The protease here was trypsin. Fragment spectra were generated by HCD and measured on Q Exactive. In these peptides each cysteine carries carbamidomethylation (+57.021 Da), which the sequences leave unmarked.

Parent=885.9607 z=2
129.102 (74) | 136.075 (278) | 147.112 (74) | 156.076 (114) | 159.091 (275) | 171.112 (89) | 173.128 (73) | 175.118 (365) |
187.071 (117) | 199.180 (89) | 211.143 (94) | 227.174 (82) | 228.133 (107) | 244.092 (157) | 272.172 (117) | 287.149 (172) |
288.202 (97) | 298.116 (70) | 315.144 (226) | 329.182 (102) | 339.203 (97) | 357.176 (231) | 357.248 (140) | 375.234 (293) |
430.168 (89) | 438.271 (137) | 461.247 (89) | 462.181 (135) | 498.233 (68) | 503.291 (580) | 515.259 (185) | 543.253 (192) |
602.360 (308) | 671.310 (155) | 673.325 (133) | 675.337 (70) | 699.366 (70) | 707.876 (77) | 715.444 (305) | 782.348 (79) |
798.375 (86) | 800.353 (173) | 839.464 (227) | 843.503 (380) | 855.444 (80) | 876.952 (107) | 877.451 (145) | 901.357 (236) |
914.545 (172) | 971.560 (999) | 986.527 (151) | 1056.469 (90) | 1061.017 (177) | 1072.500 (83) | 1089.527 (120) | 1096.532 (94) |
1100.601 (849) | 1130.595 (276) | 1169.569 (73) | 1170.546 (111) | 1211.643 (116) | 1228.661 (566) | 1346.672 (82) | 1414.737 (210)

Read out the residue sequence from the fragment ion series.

With m/z 885.9607 and charge 2+, the precursor has a neutral mass of 1769.907 Da.

y series (read from the C-terminus; start 19.018, water plus a proton):
y1 175.118: +156.100 = R
y2 288.202: +113.084 = L/I
y3 375.234: +87.032 = S
y4 503.291: +128.057 = Q
y5 602.360: +99.069 = V
y6 715.444: +113.084 = L/I
y7 843.503: +128.059 = Q
y8 914.545: +71.042 = A
y9 971.560: +57.015 = G
y10 1100.601: +129.041 = E
y11 1228.661: +128.060 = Q
y12 1414.737: +186.076 = W
Beyond the last y ion, up to the whole peptide (MH+): 356.18 = a stretch of undetermined residues

In the b series, reading runs from the N-terminus and begins at a proton (1.007):
b2 171.112: +170.105 = a gap (could be A + V, or G + L/I, in either order)
b3 228.133: +57.021 = G
b4 357.176: +129.043 = E
b5 543.253: +186.077 = W
b6 671.310: +128.057 = Q
b7 800.353: +129.043 = E
b? 1056.469: +256.116 = possibly Q + Q

These singly charged ions give only part of the sequence: [170.105 Da]GEWQEGAQLVQSLR. Read L as L or I.

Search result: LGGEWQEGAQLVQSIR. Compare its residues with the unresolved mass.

170.105 Da is LG, whose residues add up to 170.106.
Total: 1769.906 Da calculated, 1769.907 Da from the precursor.

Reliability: 99%
Ions assigned: y(1) = 175.118, y(2) = 288.202, y(3) = 375.234, y(4) = 503.291, y(5) = 602.360, y(6) = 715.444, y(7) = 843.503, y(8) = 914.545, y(9) = 971.560, y(10) = 1100.601, y(11) = 1228.661, y(12) = 1414.737, y(12)^2 = 707.876, b(2) = 171.112, b(3) = 228.133, b(4) = 357.176, b(5) = 543.253, b(6) = 671.310, b(7) = 800.353, b(10) = 1056.469, y(11)-NH3 = 1211.643, y(12)-NH3^2 = 699.366, b(7)-H2O = 782.348, a(4) = 329.182, a(5) = 515.259, precursor-H2O^2 = 876.952, precursor-NH3^2 = 877.451, int(GE) = 187.071, int(GGE) = 244.092, int(WQ-CO) = 287.149, int(WQ) = 315.144, int(GGEW) = 430.168, W immonium = 159.091